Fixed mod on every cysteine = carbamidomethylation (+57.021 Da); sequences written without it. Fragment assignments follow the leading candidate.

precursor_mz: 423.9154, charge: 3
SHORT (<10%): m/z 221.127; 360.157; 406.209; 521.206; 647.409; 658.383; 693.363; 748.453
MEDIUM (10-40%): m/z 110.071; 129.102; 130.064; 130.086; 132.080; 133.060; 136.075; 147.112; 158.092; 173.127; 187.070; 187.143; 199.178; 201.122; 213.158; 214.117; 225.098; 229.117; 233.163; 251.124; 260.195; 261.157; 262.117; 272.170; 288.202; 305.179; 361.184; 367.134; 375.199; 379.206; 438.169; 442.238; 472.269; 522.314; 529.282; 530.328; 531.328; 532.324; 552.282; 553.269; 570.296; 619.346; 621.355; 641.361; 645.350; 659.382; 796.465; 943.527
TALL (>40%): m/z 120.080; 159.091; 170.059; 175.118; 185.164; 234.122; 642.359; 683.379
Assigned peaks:
- y1 +K, 147.11
- y3 +SA, 305.18
- y4 +H, 442.24
- y5 +Q, 570.30
- y6 +L, 683.38
- y7 +L, 796.47
- y8 +F, 943.53
- y8++, 472.27
- b2 +IV, 213.16
- y1-H2O, 129.10
- y1-NH3, 130.09
- y2-NH3, 201.12
- y5-H2O, 552.28
- y5-NH3, 553.27
- a2, 185.16
- int(VNF), 361.18
- int(NFL), 375.20
- int(LQH), 379.21
- immonium H, 110.07
- immonium F, 120.08
Best match: IVNFLLQHSAK
Estimated confidence: 99%
Error: +0.2 ppm
Matched intensity: 40%
Bonds covered: 8 of 10
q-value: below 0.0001
Measured neutral mass: 1268.724 Da
Order taken from the database: I1-V2, S9-A10

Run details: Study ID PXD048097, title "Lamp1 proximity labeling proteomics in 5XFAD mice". Taxonomy: Mus musculus. Sample details: treatment: proximity labeling with Lamp1 bait. Digested with trypsin. Instrument and fragmentation method: Q Exactive, HCD.